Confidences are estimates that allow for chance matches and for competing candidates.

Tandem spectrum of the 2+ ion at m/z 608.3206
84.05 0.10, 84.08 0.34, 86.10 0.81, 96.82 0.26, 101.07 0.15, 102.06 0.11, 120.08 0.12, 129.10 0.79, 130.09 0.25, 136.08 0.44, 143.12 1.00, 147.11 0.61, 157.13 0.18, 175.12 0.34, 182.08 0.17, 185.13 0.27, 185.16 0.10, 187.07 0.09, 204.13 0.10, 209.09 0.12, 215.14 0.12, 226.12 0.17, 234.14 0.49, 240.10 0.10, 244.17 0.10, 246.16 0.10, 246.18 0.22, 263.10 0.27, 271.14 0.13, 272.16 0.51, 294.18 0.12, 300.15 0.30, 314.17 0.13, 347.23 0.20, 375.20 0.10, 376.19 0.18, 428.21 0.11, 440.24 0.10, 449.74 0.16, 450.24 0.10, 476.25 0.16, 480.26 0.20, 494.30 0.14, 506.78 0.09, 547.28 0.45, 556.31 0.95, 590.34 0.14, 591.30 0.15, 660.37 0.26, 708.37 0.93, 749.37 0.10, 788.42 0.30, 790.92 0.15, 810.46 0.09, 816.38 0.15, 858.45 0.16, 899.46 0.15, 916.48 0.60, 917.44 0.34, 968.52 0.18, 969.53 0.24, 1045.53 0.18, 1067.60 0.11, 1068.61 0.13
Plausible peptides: {"[Carbamidomethyl]-LEQQIATAER": "80%"}
Matched peaks:
| m/z | ion |
|---|---|
| 84.05 | imm(E-H2O) |
| 86.10 | imm(L/I) |
| 101.07 | imm(Q) |
| 102.06 | imm(E) |
| 143.12 | a1 |
| 175.12 | y1 |
| 272.16 | a2 |
| 300.15 | b2 |
| 375.20 | y3 |
| 428.21 | b3 |
| 449.74 | y8-H2O^2+ |
| 450.24 | y8-NH3^2+ |
| 476.25 | y4 |
| 547.28 | y5 |
| 660.37 | y6 |
| 788.42 | y7 |
| 899.46 | y8-NH3 |
| 916.48 | y8 |
| 1045.53 | y9 |

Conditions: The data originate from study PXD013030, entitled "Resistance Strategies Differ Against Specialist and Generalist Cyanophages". The peptides result from digestion with trypsin. Fragment spectra were generated by HCD and measured on Q Exactive.